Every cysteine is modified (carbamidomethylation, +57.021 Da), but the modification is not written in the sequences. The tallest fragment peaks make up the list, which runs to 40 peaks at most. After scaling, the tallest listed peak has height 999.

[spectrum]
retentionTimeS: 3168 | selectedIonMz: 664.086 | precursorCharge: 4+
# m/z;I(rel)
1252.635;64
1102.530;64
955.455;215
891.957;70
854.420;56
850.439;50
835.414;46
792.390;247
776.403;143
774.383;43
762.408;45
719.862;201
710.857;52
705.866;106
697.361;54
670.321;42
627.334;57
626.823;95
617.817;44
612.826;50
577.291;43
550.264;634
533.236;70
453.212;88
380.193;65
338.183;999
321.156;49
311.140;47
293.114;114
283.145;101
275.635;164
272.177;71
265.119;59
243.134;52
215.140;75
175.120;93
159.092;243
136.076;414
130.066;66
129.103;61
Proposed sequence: EIHSCKVLEGVWIFYELPN[Deamidated]YR (secure)
Modifications: deamidation on N19 | Molecular formula: C124H181N29O34S | Theoretical neutral mass: 2652.3046 Da | Share of listed intensity explained: 86% | Bond coverage: 13 of 20 | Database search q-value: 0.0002 | Protein: Gamma-crystallin S (CRYGS, P22914) | Location: 126-146 | Protein's organism: Homo sapiens | Neutral mass: 2652.315 Da | Residues whose order the peaks leave open: E1-I2, S4-V7, L8-G10, E16-L17
Identified fragments: 338.18 is y2, 550.26 is y4, 136.08 is imm. Y, 792.39 is y6, 159.09 is imm. W, 955.46 is y7, 719.86 is b12++, 275.64 is y4++, 776.40 is b13++, 293.11 is internal YE, 283.15 is internal FY-CO, 626.82 is b11++, 175.12 is y1, 453.21 is y3, 215.14 is a2, 533.24 is y4-NH3, 380.19 is b3, 1252.64 is b11, 1102.53 is y8, 265.12 is internal YE-CO, 854.42 is b7, 710.86 is b12-H2O++, 243.13 is b2, 321.16 is y2-NH3, 311.14 is internal FY, 617.82 is b11-H2O++, 577.29 is b10++, 774.38 is y6-H2O

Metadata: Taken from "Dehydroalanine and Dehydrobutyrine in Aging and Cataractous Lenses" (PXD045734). The biological material was derived from Homo sapiens. Lens regions homogenized and split into water-soluble, urea-soluble and urea-insoluble fractions; reduced, alkylated, trypsin-digested, STAGE-tip cleaned; nanoLC C18 90-min gradient, Q Exactive Plus, data-dependent HCD MS/MS. The sample: material: lens fiber cells; extract: urea-insoluble fraction; lens region: outer nucleus. Digested with trypsin. Method used for fragmentation: HCD.